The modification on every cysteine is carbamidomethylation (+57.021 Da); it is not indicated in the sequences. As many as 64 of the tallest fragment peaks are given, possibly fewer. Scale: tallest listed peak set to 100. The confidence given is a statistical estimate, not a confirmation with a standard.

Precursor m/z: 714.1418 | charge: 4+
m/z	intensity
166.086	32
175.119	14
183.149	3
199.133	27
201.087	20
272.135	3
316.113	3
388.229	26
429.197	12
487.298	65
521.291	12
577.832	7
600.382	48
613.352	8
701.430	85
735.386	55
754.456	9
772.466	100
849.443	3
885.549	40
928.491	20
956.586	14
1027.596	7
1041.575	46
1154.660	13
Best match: VM[Dioxidation]QAGKPLAIIAEDVEAEALATLVVNR (confidence 80%) / other (confidence 20%)
Neutral mass: 2852.538 Da
Annotated peaks: 175.12 y_1; 201.09 int AE; 272.14 y_2-NH3; 316.11 int AED; 388.23 y_3; 429.20 int IAED; 487.30 y_4; 521.29 b_10++; 577.83 b_11++; 600.38 y_5; 613.35 b_12++; 701.43 y_6; 735.39 b_14++; 754.46 y_7-H2O; 772.47 y_7; 849.44 b_16++; 885.55 y_8; 928.49 b_9; 956.59 y_9; 1041.58 b_10; 1154.66 b_11

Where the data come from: Enzyme used for proteolysis: trypsin. Note that the instrument was Q Exactive HF.